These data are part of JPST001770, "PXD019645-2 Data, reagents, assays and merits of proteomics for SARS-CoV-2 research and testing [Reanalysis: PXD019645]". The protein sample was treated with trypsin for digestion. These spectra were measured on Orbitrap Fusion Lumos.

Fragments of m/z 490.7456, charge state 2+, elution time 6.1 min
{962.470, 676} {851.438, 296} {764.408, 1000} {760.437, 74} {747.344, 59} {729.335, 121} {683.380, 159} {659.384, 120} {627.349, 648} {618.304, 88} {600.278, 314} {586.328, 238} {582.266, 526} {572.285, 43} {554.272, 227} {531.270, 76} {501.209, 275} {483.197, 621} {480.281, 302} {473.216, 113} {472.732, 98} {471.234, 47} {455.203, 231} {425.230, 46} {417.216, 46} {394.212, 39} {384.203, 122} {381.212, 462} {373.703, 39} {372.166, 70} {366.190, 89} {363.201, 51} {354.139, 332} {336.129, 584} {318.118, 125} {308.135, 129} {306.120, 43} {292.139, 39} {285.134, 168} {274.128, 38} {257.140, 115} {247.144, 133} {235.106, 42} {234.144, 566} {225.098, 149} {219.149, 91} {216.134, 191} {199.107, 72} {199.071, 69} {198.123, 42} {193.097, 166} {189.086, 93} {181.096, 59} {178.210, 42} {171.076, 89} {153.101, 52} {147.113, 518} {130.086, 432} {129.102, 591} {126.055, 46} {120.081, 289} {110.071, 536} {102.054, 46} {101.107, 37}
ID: ESHFVFSK, probability 99%
Modifications: none; Theoretical neutral mass: 979.4763 Da; Precursor mass error: +0.3 ppm; Backbone bonds with an ion: 7 of 7; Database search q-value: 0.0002; Measured neutral mass: 979.477 Da; Order taken from the database: none
Interpreted peaks:
{962.470, 676}[?] {851.438, 296}[y7] {764.408, 1000}[y6] {760.437, 74}[?] {747.344, 59}[b6] {729.335, 121}[b6-18] {683.380, 159}[?] {659.384, 120}[?] {627.349, 648}[y5] {618.304, 88}[?] {600.278, 314}[b5] {586.328, 238}[?] {582.266, 526}[b5-18] {572.285, 43}[a5] {554.272, 227}[?] {531.270, 76}[int(HFVF)] {501.209, 275}[b4] {483.197, 621}[b4-18] {480.281, 302}[y4] {473.216, 113}[a4] {472.732, 98}[?] {471.234, 47}[int(SHFV)] {455.203, 231}[?] {425.230, 46}[?] {417.216, 46}[y7-18^2] {394.212, 39}[int(FVF)] {384.203, 122}[int(HFV)] {381.212, 462}[y3] {373.703, 39}[y6-18^2] {372.166, 70}[int(SHF)] {366.190, 89}[?] {363.201, 51}[y3-18] {354.139, 332}[b3] {336.129, 584}[b3-18] {318.118, 125}[?] {308.135, 129}[?] {306.120, 43}[?] {292.139, 39}[?] {285.134, 168}[int(HF)] {274.128, 38}[?] {257.140, 115}[int(HF-28)] {247.144, 133}[int(FV)] {235.106, 42}[int(FS)] {234.144, 566}[y2] {225.098, 149}[int(SH)] {219.149, 91}[int(FV-28)] {216.134, 191}[y2-18] {199.107, 72}[?] {199.071, 69}[b2-18] {198.123, 42}[?] {193.097, 166}[?] {189.086, 93}[a2] {181.096, 59}[?] {178.210, 42}[?] {171.076, 89}[?] {153.101, 52}[?] {147.113, 518}[y1] {130.086, 432}[y1-17] {129.102, 591}[y1-18] {126.055, 46}[?] {120.081, 289}[F immonium] {110.071, 536}[H immonium] {102.054, 46}[a1] {101.107, 37}[K immonium]